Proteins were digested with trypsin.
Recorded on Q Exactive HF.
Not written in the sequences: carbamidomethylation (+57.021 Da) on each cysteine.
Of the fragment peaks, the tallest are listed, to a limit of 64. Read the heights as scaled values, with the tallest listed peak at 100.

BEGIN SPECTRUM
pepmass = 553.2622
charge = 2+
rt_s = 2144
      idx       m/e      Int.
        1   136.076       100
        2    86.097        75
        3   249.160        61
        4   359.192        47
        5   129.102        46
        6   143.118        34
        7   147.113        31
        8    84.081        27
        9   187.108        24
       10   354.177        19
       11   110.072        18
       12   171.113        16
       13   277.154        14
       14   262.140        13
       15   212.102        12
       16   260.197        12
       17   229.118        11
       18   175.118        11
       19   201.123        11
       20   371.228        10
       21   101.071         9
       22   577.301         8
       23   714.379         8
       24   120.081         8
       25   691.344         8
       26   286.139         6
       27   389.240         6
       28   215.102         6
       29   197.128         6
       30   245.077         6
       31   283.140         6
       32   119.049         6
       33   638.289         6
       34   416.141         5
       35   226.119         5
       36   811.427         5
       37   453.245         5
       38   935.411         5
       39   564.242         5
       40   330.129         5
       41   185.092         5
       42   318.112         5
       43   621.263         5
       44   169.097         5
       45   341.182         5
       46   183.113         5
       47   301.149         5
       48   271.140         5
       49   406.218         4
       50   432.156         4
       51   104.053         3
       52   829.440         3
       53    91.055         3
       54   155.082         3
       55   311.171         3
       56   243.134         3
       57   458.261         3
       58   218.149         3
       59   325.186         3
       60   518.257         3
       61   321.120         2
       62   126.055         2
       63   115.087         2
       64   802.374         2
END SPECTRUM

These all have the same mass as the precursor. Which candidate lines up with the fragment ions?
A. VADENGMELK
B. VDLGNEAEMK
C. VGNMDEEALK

Answer: A

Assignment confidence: secure
Peak identities: 84.081 is immonium K-NH3, 86.097 is immonium L/I, 104.053 is immonium M, 129.102 is y1-H2O, 143.118 is a2, 147.113 is y1, 171.113 is b2, 260.197 is y2, 286.139 is b3, 318.112 is internal GME, 371.228 is y3-H2O, 389.240 is y3, 416.141 is internal DENG, 432.156 is internal ENGM, 577.301 is y5, 691.344 is y6, 802.374 is y7-H2O, 935.411 is y8